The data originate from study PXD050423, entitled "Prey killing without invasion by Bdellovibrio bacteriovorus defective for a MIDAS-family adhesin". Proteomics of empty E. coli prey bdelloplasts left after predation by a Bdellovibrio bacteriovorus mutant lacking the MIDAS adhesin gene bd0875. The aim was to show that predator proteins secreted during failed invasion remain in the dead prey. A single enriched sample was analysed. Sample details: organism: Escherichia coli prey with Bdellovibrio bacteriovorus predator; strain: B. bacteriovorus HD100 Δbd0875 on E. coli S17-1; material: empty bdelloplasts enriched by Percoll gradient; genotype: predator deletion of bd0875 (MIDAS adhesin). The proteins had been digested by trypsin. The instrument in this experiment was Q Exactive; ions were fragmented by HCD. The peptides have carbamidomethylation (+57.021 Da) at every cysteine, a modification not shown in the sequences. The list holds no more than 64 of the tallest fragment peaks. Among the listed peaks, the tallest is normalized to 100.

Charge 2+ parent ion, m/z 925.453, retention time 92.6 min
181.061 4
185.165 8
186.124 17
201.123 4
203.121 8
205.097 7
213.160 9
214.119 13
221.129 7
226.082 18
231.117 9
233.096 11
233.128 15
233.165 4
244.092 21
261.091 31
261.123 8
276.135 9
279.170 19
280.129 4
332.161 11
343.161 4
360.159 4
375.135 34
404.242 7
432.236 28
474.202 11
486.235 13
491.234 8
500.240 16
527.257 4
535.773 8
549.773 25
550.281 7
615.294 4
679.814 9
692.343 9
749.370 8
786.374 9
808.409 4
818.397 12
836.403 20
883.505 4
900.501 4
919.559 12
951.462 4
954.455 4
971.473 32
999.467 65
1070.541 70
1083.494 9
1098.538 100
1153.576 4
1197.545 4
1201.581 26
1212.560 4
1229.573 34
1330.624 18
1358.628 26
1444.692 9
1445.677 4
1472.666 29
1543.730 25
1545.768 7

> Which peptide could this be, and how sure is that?
FQRPYGSYVMENVLF
Est. probability: 99%

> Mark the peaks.
* 185.165 = int VL-CO
* 186.124 = int NV-CO
* 203.121 = int VM-CO
* 213.160 = int VL
* 214.119 = int NV
* 226.082 = int EN-H2O
* 231.117 = int VM
* 233.096 = int ME-CO
* 233.128 = int PY-CO
* 244.092 = int EN
* 261.091 = int ME
* 261.123 = int PY
* 276.135 = b2
* 279.170 = y2
* 343.161 = int ENV
* 360.159 = int VME
* 375.135 = int MEN
* 404.242 = a3
* 432.236 = b3
* 474.202 = int VMEN
* 491.234 = b8-H2O 2+
* 500.240 = b8 2+
* 549.773 = b9 2+
* 615.294 = b10 2+
* 679.814 = b11 2+
* 692.343 = b5
* 749.370 = b6
* 786.374 = b13 2+
* 808.409 = a7
* 818.397 = b7-H2O
* 836.403 = b7
* 971.473 = a8
* 999.467 = b8
* 1070.541 = a9
* 1098.538 = b9
* 1201.581 = a10
* 1212.560 = b10-NH3
* 1229.573 = b10
* 1330.624 = a11
* 1358.628 = b11
* 1472.666 = b12

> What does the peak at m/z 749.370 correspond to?
m/z 749.370 is identified as b6, representing the first 6 residues (FQRPYG), charge 1+.

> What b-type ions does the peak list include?
b2, b3, b5, b6, b7, b8, b9, b10, b11, b12 and b13.